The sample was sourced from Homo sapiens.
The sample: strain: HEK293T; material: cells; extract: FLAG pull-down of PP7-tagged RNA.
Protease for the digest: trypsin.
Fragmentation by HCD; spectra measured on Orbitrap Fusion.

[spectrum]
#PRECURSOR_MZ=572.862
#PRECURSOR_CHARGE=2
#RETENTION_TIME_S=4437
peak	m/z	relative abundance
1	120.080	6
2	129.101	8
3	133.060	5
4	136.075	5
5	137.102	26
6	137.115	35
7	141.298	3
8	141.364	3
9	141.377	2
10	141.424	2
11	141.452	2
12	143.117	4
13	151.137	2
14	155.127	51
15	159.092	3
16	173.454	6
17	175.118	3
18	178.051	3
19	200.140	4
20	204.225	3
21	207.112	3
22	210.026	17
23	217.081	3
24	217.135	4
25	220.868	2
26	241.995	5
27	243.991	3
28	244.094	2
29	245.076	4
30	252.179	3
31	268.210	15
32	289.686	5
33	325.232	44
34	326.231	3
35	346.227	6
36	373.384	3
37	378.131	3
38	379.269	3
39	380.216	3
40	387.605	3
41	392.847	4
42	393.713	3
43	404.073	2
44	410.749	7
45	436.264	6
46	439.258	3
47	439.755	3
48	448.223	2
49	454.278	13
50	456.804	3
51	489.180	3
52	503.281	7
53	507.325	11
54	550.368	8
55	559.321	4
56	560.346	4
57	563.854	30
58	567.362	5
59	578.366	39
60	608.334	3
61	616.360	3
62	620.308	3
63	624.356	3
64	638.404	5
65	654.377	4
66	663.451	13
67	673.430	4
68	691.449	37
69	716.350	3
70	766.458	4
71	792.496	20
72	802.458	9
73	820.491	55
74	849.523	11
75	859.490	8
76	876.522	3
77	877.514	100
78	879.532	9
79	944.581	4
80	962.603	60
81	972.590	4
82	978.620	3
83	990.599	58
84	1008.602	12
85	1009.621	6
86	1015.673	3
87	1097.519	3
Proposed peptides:
- R[Label:13C(6)15N(4)]VLQALEGLK[Label:13C(6)15N(2)] (confidence 99%)
Protein: Small ribosomal subunit protein eS19 (RPS19, P39019); Organism: Homo sapiens; Observed mass: 1143.709 Da
Fragment matches: 155.127 y1 | 268.210 y2 | 325.232 y3 | 454.278 y4 | 567.362 y5 | 638.404 y6 | 766.458 y7 | 879.532 y8 | 978.620 y9 | 379.269 b3 | 507.325 b4 | 578.366 b5 | 289.686 b5(2+) | 691.449 b6 | 346.227 b6(2+) | 820.491 b7 | 410.749 b7(2+) | 877.514 b8 | 439.258 b8(2+) | 990.599 b9 | 137.115 y1-H2O | 436.264 y4-H2O | 560.346 b5-H2O | 673.430 b6-H2O | 859.490 b8-H2O | 972.590 b9-H2O | 550.368 a5 | 663.451 a6 | 792.496 a7 | 849.523 a8 | 962.603 a9 | 563.854 prec-H2O(2+)